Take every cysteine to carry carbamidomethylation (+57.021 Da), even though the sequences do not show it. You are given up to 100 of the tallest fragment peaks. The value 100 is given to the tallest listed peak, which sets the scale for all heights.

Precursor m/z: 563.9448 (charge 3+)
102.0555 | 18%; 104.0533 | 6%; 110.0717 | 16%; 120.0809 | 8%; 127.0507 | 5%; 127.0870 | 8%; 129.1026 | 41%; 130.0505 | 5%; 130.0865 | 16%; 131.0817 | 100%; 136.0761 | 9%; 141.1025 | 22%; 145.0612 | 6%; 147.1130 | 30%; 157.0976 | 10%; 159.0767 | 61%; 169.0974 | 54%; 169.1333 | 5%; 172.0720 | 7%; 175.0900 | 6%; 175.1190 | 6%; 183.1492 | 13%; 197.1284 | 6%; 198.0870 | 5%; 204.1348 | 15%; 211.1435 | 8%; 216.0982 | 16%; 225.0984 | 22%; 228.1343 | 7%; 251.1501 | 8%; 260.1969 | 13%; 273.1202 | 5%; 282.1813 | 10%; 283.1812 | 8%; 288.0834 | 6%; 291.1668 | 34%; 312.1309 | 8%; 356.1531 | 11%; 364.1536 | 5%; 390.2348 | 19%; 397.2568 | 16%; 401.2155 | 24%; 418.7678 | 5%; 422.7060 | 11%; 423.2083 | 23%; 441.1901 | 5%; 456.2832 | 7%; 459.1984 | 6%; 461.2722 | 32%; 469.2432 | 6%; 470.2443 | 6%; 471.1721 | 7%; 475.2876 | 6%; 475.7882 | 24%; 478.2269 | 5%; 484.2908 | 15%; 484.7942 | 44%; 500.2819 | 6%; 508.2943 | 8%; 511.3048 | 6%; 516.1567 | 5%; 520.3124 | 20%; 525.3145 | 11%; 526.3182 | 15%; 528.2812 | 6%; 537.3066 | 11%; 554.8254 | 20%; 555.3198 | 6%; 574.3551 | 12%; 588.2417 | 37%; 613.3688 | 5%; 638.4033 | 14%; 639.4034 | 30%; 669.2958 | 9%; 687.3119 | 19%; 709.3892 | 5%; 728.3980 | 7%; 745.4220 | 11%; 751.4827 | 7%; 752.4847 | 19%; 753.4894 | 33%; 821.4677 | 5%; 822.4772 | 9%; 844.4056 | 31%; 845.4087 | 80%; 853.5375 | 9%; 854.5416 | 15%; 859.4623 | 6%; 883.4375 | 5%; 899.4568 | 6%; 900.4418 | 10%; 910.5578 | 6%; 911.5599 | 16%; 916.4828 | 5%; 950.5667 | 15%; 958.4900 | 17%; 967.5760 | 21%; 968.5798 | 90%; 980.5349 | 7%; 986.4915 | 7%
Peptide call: SHSFEVSGNGNLAVSGK - very high
Mods: none
Formula: C71H112N22O26
Calculated monoisotopic mass: 1688.8118 Da
Intensity explained: 30%
Cleavages seen: 14 of 16
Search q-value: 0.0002
Species: Gallus gallus
Neutral mass: 1688.813 Da
Assignments: 845.4087: precursor^2+ | 129.1026: y1-H2O | 588.2417: b5 | 291.1668: y3 | 461.2722: y5 | 147.1130: y1 | 225.0984: b2 | 687.3119: b6 | 390.2348: y4 | 102.0555: imm E | 130.0865: y1-NH3 | 110.0717: imm H | 204.1348: y2 | 574.3551: y6 | 745.4220: y8 | 669.2958: b6-H2O | 312.1309: b3 | 120.0809: imm F | 728.3980: y8-NH3 | 986.4915: y11-NH3 | 859.4623: y9 | 459.1984: b4 | 899.4568: y10-NH3 | 916.4828: y10 | 441.1901: b4-H2O | 364.1536: int(SFE)

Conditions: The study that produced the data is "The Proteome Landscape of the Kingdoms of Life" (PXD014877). Experimental condition: organism: Gallus gallus; fraction: high-pH fraction 7. The proteins were cleaved with trypsin. The measurements used Q Exactive as the mass spectrometer and HCD for fragmentation.